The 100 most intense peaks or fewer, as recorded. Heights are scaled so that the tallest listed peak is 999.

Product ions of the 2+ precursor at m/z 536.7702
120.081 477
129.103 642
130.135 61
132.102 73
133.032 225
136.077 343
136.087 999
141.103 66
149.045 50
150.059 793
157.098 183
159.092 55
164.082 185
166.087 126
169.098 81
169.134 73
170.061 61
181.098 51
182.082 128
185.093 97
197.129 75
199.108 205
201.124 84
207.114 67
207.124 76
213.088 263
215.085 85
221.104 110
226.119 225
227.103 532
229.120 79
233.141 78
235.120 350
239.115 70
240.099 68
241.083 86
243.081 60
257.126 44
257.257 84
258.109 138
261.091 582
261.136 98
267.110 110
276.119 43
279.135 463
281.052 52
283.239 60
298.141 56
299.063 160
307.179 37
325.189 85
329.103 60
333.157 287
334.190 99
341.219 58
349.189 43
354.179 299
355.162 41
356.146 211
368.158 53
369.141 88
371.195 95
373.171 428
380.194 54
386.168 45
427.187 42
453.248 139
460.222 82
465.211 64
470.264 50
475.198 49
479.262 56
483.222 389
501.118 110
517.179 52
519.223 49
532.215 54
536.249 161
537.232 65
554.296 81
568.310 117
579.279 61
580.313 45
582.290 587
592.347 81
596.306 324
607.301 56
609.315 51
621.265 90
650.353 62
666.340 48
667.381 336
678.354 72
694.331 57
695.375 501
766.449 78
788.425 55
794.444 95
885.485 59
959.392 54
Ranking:
* VPQQELVEM - 99%
PTMs: none | Elemental formula: C46H77N11O16S | Monoisotopic mass: 1071.5270 Da | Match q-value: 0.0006 | Taxon: Homo sapiens | Observed mass: 1071.526 Da
Explained peaks:
y1 150.059
b2 197.129
b3 325.189
b4 453.248
b5 582.290
b6 695.375
b7 794.444
y2-18 261.091
b3-18 307.179
b6-17 678.354
a2 169.134
a5 554.296
a6 667.381
a7 766.449
internal PQQ 354.179
internal QQE-18 368.158
internal QEL 371.195
internal QQE 386.168
internal QELV 470.264
internal PQQE 483.222
internal PQQEL 596.306

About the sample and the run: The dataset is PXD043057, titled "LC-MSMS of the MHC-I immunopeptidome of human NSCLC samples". Organism of origin: Homo sapiens. Conditions of this sample: material: lung tumor tissue; clinical group: non-small cell lung carcinoma; extract: MHC class I immunoprecipitation (W6/32), eluted peptides. Enzyme: none (no digestion step). Instrument of acquisition: orbitrap.